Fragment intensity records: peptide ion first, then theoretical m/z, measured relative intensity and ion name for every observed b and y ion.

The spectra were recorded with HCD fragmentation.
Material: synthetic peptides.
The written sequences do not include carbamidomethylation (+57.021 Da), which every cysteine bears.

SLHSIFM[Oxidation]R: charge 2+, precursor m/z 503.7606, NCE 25
<pre>
175.119 (0.02) <y1>
201.123 (0.07) <b2>
338.182 (0.24) <b3>
403.703 (1.00) <y6++>
425.214 (0.05) <b4>
460.245 (0.04) <y7++>
469.223 (0.08) <y3>
538.298 (0.02) <b5>
582.307 (0.08) <y4>
669.339 (0.37) <y5>
806.398 (0.10) <y6>
832.402 (0.01) <b7>
</pre>

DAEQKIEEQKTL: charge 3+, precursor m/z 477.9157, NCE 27
<pre>
132.102 (0.09) <y1>
187.071 (0.52) <b2>
233.150 (0.16) <y2>
316.114 (0.08) <b3>
361.245 (0.10) <y3>
444.173 (0.04) <b4>
489.303 (0.10) <y4>
494.787 (0.16) <y8++>
558.817 (0.42) <y9++>
572.267 (0.06) <b5>
618.346 (0.13) <y5>
623.338 (1.00) <y10++>
658.856 (0.09) <y11++>
685.352 (0.06) <b6>
747.388 (0.18) <y6>
814.394 (0.02) <b7>
860.472 (0.08) <y7>
988.567 (0.03) <y8>
</pre>

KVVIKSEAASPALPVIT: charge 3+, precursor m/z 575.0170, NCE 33
<pre>
120.066 (0.50) <y1>
228.171 (0.05) <b2>
233.150 (0.42) <y2>
327.239 (0.09) <b3>
429.271 (0.13) <y4>
440.323 (0.16) <b4>
463.787 (0.02) <b9++>
507.303 (0.08) <b10++>
555.830 (0.13) <b11++>
568.418 (0.02) <b5>
591.348 (1.00) <b12++>
647.890 (0.88) <b13++>
696.417 (0.26) <b14++>
745.951 (0.10) <b15++>
784.493 (0.02) <b7>
926.567 (0.05) <b9>
1013.599 (0.10) <b10>
1110.652 (0.01) <b11>
1181.689 (0.08) <b12>
1294.773 (0.07) <b13>
</pre>

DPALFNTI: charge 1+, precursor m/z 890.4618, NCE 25
<pre>
213.087 (0.07) <b2>
233.150 (0.07) <y2>
284.124 (0.91) <b3>
347.193 (0.06) <y3>
397.208 (1.00) <b4>
494.261 (0.18) <y4>
544.277 (0.93) <b5>
607.345 (0.10) <y5>
658.320 (0.37) <b6>
759.367 (0.55) <b7>
775.435 (0.03) <y7>
</pre>

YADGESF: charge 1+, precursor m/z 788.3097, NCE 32
<pre>
166.086 (0.29) <y1>
235.108 (1.00) <b2>
253.118 (1.00) <y2>
350.135 (0.90) <b3>
407.156 (0.34) <b4>
536.199 (0.39) <b5>
623.231 (0.13) <b6>
</pre>

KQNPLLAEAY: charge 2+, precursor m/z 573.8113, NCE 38
<pre>
182.081 (1.00) <y1>
253.118 (0.33) <y2>
257.161 (0.04) <b2>
291.174 (0.08) <b5++>
347.716 (0.05) <b6++>
371.204 (0.17) <b3>
383.235 (0.02) <b7++>
468.257 (0.07) <b4>
581.341 (0.19) <b5>
694.425 (0.19) <b6>
765.462 (0.14) <b7>
894.504 (0.08) <b8>
965.541 (0.02) <b9>
</pre>

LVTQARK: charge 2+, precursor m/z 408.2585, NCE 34
<pre>
147.113 (0.21) <y1>
213.160 (0.12) <b2>
302.182 (0.11) <y5++>
314.207 (0.01) <b3>
351.716 (0.06) <y6++>
374.251 (0.11) <y3>
502.310 (0.16) <y4>
603.357 (1.00) <y5>
702.426 (0.22) <y6>
</pre>